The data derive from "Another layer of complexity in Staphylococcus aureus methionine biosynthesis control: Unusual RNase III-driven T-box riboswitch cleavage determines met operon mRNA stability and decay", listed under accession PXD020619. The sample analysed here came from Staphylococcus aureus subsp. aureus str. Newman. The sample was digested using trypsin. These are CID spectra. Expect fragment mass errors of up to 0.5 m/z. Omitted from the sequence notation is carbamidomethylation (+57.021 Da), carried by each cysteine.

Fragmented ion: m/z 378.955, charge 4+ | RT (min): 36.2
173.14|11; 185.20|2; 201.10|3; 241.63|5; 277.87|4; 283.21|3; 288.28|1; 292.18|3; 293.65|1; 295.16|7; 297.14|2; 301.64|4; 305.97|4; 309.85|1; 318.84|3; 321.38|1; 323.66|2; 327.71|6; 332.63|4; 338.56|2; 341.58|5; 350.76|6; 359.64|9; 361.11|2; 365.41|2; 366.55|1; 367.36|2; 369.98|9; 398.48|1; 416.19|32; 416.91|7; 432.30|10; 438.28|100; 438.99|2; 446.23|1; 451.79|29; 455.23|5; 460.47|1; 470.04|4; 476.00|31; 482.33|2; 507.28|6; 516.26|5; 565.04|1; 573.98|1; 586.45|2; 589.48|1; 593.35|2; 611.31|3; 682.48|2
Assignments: y5++ at 359.64, y6++ at 416.19, y7++ at 451.79, y8++ at 516.26, y10+++ at 438.28, y11+++ at 476.00, b2 at 201.10, b3 at 367.36, b5 at 611.31, y10-H2O+++ at 432.30, a2 at 173.14
Rank 1: SLR[Label:13C(6)15N(4)]DEALEMHK[Label:13C(6)15N(2)]R[Label:13C(6)15N(4)]
P(correct): 99%
Modifications: a heavy SILAC label on R3, a heavy SILAC label on K11 and a heavy SILAC label on R12
Theoretical neutral mass: 1511.7873 Da
Cleavages seen: 7 of 11
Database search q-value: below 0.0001
Source protein: NADP-dependent malic enzyme, malate dehydrogenase (maeB, A0A0H3K8Z1)
Protein positions: 2-13
Neutral mass: 1511.791 Da